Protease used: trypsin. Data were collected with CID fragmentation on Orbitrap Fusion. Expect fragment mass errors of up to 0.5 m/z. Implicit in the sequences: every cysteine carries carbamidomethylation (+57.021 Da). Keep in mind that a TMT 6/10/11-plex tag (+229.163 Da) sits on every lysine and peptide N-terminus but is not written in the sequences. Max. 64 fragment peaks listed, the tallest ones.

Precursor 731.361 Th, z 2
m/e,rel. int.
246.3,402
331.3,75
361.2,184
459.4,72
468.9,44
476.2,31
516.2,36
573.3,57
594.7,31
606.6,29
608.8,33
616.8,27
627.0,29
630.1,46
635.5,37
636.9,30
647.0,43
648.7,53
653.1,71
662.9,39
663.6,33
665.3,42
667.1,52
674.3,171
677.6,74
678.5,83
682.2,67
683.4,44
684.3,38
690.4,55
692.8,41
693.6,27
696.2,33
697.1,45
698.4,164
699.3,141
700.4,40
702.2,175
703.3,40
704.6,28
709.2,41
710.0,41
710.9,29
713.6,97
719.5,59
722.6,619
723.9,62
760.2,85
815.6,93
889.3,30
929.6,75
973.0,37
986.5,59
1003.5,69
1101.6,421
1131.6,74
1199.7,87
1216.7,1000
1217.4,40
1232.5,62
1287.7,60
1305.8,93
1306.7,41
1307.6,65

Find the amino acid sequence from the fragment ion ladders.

With a charge of 2+, the precursor at m/z 731.361 amounts to 1460.707 Da as a neutral molecule.

The y series goes from the C-terminus, and its starting value is water plus a proton (19.018):
y2 246.3: +227.3 = a gap that could be A + R, or L/I + N, or Q + V
y3 361.2: +114.9 = D
y4 476.2: +115.0 = D
y? 1003.5: +527.3 = an open gap
y? 1131.6: +128.1 = Q
From the last y ion to the whole peptide (MH+): 330.1 = T with the terminal +229.16

b ions: N-terminus first, starting mass one proton (1.007):
b1 331.3: +330.3 = T with the terminal +229.16
b2 459.4: +128.1 = Q
b? 815.6: +356.2 = an open gap
b? 929.6: +114.0 = N
b? 1101.6: +172.0 = a gap that could be A + T, or D + G
b? 1216.7: +115.1 = D
b? 1287.7: +71.0 = A
Subtract the last b ion from the whole peptide (MH+, less water): 156.0 = R

The complement of y 476.2 lies 56.9 from b 929.6: G

Result: TQ[356.2 Da]NGDDAR, incomplete where a mass is shown.

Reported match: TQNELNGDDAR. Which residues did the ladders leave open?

The gap of 356.2 is NEL, calculated 356.170.
Calculated mass 1460.706 Da; observed 1460.707 Da.

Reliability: 0.99
Matched peaks: [(246.3, "y2"), (361.2, "y3"), (476.2, "y4"), (1003.5, "y9"), (1131.6, "y10"), (331.3, "b1"), (459.4, "b2"), (815.6, "b5"), (929.6, "b6"), (1101.6, "b8"), (1216.7, "b9"), (1287.7, "b10"), (516.2, "y5-NH3"), (1199.7, "b9-NH3"), (674.3, "a4"), (722.6, "parent-H2O²⁺")]